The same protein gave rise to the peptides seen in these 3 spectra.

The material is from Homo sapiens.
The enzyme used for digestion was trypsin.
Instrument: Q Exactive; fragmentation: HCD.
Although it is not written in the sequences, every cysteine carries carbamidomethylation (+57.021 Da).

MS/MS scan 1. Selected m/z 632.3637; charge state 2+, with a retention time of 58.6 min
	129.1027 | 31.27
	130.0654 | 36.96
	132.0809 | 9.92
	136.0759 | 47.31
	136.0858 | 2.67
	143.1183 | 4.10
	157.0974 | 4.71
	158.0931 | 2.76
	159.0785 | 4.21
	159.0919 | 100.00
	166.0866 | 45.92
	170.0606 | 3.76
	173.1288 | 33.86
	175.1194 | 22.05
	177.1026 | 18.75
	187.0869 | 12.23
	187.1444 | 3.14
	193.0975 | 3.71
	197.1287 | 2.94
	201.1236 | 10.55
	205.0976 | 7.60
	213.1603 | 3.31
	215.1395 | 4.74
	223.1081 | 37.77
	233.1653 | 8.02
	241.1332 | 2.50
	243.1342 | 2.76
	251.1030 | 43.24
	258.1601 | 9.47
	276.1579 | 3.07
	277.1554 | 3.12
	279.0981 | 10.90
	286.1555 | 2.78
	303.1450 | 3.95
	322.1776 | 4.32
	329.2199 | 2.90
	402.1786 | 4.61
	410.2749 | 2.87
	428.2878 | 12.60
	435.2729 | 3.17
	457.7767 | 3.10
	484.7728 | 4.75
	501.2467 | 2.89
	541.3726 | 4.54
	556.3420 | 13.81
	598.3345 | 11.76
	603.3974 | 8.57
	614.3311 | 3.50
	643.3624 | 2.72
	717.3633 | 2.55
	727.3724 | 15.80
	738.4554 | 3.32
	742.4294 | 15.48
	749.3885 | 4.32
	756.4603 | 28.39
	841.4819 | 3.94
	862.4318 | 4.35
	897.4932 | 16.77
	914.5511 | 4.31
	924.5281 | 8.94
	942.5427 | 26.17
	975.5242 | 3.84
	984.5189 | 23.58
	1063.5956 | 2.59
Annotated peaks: 166.0866 [y1+ +F], 223.1081 [y2+ +G], 322.1776 [y3+ +V], 1063.5956 [y10+], 201.1236 [b2+ +SL], 329.2199 [b3+ +K], 428.2878 [b4+ +V], 541.3726 [b5+ +L], 756.4603 [b8+ +SGA], 942.5427 [b9+ +W], 205.0976 [y2-H2O+], 410.2749 [b4-H2O+], 738.4554 [b8-H2O+], 924.5281 [b9-H2O+], 173.1288 [a2+], 914.5511 [a9+], 129.1027 [int VG-CO], 157.0974 [int VG], 213.1603 [int VL], 258.1601 [int WV-CO], 286.1555 [int WV], 402.1786 [int SGAW], 159.0919 [immonium W]
Possible sequences:
#1 SLKVLSGAWVGF (prob. 99%)

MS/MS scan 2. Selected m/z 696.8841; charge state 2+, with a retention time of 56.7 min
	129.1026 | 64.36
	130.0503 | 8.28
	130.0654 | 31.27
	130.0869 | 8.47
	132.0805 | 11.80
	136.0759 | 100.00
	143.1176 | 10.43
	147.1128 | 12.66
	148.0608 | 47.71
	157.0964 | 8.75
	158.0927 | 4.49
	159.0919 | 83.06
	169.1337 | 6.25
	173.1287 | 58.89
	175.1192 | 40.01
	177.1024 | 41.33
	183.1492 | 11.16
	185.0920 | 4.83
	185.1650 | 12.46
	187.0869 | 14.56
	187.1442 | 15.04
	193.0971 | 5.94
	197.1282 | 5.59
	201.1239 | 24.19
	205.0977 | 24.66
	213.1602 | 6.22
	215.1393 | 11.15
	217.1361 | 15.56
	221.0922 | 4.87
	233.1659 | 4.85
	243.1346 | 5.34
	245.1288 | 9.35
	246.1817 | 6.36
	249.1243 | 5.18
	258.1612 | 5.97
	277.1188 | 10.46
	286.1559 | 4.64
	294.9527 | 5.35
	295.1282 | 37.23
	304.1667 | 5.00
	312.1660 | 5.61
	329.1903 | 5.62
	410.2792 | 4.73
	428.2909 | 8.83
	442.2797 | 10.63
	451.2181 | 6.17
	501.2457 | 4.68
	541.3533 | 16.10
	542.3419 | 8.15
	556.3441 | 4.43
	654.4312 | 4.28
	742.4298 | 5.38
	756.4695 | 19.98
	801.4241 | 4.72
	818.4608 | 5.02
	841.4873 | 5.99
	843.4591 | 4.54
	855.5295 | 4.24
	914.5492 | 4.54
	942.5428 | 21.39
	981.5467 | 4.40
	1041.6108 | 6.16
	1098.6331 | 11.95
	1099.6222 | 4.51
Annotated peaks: 148.0608 [y1+ +E], 295.1282 [y2+ +F], 451.2181 [y4+ +VG], 201.1239 [b2+ +SL], 428.2909 [b4+ +KV], 756.4695 [b8+], 942.5428 [b9+ +W], 1041.6108 [b10+ +V], 1098.6331 [b11+ +G], 130.0503 [y1-H2O+], 277.1188 [y2-H2O+], 410.2792 [b4-H2O+], 173.1287 [a2+], 914.5492 [a9+], 304.1667 [int VGF], 159.0919 [immonium W]
Possible sequences:
#1 SLKVLSGAWVGFE (prob. 99%)

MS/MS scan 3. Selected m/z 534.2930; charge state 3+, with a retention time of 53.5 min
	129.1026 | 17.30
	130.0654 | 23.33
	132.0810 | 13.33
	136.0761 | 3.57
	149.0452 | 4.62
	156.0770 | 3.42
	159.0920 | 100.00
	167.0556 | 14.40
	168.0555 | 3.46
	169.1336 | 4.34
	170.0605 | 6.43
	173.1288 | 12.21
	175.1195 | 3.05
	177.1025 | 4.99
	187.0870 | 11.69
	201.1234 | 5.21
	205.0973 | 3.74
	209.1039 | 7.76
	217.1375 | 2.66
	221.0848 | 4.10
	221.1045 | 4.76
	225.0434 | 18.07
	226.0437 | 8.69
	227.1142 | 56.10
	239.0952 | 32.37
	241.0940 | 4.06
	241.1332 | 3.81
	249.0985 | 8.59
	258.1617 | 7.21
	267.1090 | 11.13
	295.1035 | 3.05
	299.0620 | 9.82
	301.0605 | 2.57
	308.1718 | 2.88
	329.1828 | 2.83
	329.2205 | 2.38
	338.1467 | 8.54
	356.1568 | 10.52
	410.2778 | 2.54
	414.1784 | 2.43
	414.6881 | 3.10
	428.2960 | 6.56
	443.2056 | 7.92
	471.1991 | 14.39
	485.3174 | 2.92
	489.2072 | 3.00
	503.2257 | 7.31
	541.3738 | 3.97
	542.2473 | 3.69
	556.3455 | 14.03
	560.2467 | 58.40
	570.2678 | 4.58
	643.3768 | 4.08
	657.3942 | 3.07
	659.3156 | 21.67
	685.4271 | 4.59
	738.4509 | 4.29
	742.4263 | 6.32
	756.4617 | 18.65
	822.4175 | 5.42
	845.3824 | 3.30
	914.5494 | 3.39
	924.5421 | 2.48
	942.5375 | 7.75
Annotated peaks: 227.1142 [y2+ +HA], 356.1568 [y3+ +E], 503.2257 [y4+ +F], 560.2467 [y5+ +G], 659.3156 [y6+ +V], 201.1234 [b2+ +SL], 329.2205 [b3+ +K], 541.3738 [b5+ +VL], 685.4271 [b7+ +SG], 756.4617 [b8+ +A], 942.5375 [b9+ +W], 209.1039 [y2-H2O+], 338.1467 [y3-H2O+], 410.2778 [b4-H2O+], 738.4509 [b8-H2O+], 173.1288 [a2+], 914.5494 [a9+], 177.1025 [int GF-CO], 205.0973 [int GF], 249.0985 [int EH-H2O], 267.1090 [int EH], 329.1828 [int LSGA], 414.1784 [int FEH], 471.1991 [int GFEH], 159.0920 [immonium W]
Possible sequences:
#1 SLKVLSGAWVGFEHA (prob. 99%)

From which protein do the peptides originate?
Beta-crystallin A4 (CRYBA4, P53673).

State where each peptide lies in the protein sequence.
SLKVLSGAWVGF (46-57), SLKVLSGAWVGFE (46-58), SLKVLSGAWVGFEHA (46-60).

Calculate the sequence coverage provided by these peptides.
The peptides include 15 of the 196 residues of the protein (8%).